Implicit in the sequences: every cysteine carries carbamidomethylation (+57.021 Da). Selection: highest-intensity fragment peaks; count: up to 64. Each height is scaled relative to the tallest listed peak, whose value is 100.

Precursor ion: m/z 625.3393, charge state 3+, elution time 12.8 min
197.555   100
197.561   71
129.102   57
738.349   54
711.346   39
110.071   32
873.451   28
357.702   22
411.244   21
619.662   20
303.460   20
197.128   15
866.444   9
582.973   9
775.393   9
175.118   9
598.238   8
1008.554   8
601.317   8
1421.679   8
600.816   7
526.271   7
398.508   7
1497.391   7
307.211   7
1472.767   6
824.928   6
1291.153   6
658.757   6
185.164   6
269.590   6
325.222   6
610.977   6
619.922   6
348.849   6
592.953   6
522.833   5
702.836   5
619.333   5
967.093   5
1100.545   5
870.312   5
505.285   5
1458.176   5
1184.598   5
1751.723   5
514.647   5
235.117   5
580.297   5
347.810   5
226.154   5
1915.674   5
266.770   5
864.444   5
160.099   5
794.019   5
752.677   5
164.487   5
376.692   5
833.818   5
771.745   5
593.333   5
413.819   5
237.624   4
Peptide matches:
  KPVKPHSSFKPDN(+0.98)HVR | high, 99%
Formula: C84H132N26O23
Precursor mass error: +0.1 ppm
Explained intensity: 37%
From protein: Protein PRRC2C (PRRC2C, Q9Y520)
Protein positions: 1297-1312
Protein's organism: Homo sapiens
Order not fixed by the main ion series: P5-S7, S8-F9, P11-D12, H14-V15
Interpreted peaks:
- imm H, 110.071
- y1, 175.118
- b2, 226.154
- b3-H2O, 307.211
- b3, 325.222
- y3, 411.244
- y4, 526.271
- precursor-H2O 3+, 619.333
- precursor-NH3 3+, 619.662
- y12-NH3 2+, 702.836
- y12 2+, 711.346
- y6, 738.349
- y13 2+, 775.393
- y14 2+, 824.928
- y15-H2O 2+, 864.444
- y7, 866.444
- y15 2+, 873.451
- b9, 1008.554
- y9, 1100.545
- y12, 1421.679

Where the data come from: The sample derives from Homo sapiens. The sample: strain: HEK293; material: cells; method: SILAC labelling; fraction: 10. Peptides were generated by digestion with trypsin. Acquired with HCD fragmentation.